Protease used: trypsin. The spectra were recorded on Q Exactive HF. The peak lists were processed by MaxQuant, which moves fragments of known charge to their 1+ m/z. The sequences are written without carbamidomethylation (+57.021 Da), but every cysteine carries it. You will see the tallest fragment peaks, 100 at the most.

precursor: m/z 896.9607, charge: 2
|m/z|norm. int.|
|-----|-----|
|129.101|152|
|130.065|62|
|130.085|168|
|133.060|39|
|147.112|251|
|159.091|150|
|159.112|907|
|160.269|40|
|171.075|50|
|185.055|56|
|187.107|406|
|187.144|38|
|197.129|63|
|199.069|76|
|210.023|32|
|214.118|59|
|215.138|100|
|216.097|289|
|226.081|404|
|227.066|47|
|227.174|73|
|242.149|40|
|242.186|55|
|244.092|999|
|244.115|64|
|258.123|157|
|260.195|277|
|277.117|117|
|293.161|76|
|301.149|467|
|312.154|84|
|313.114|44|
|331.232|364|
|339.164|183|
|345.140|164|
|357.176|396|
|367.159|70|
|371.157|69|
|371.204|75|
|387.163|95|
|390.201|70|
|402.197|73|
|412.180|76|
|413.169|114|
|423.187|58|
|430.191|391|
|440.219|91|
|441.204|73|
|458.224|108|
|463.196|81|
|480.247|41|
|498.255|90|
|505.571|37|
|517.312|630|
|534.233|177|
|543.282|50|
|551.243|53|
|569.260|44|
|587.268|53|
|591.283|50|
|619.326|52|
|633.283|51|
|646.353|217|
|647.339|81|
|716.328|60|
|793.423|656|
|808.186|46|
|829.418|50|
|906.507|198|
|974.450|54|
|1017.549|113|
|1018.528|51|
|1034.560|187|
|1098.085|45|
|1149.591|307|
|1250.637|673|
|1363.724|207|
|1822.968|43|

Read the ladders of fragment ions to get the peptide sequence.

The precursor ion (m/z 896.9607, charge 2+) has a neutral mass of 1791.907 Da.

y series (read from the C-terminus; start 19.018, water plus a proton):
y1 147.112: +128.094 = K
y2 260.195: +113.083 = L/I
y3 331.232: +71.037 = A
y4 517.312: +186.080 = W
y5 646.353: +129.041 = E
y6 793.423: +147.070 = F
y7 906.507: +113.084 = L/I
y8 1034.560: +128.053 = Q
y9 1149.591: +115.031 = D
y10 1250.637: +101.046 = T
y11 1363.724: +113.087 = L/I
Gap from the last y ion to MH+: 429.19 = a stretch of undetermined residues

b ions in order from the N-terminus, measured from a proton (1.007):
b2 187.107: +186.100 = a mass that would fit S + V
b3 301.149: +114.042 = N
b4 430.191: +129.042 = E
b5 543.282: +113.091 = L/I

These steps get as far as {186.100}NELTDQLFEWALK, leaving the gaps open. Read L as L or I.

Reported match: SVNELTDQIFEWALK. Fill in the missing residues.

SV weighs 186.100, for the gap of 186.100.
Total: 1791.904 Da calculated, 1791.907 Da from the precursor.

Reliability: very strong
Marked peaks: y1-H2O = 129.101; y1-NH3 = 130.085; y1 = 147.112; imm(W) = 159.091; a2 = 159.112; b2 = 187.107; internal LT-CO = 187.144; internal LT-H2O = 197.129; internal VN = 214.118; internal LT = 215.138; internal NE-CO = 216.097; internal NE-H2O = 226.081; internal QI = 242.149; y2-H2O = 242.186; internal NE = 244.092; internal WA = 258.123; y2 = 260.195; internal FE = 277.117; b3 = 301.149; y3 = 331.232; internal NEL-H2O = 339.164; internal TDQ = 345.140; internal NEL = 357.176; internal WAL = 371.204; internal EWA = 387.163; internal IFE = 390.201; a4 = 402.197; b4-H2O = 412.180; b4-NH3 = 413.169; b4 = 430.191; internal NELT = 458.224; internal FEW = 463.196; y4 = 517.312; internal FEWA = 534.233; b5 = 543.282; y5 = 646.353; y6 = 793.423; y7 = 906.507; y8-NH3 = 1017.549; y8 = 1034.560; y9 = 1149.591; y10 = 1250.637; y11 = 1363.724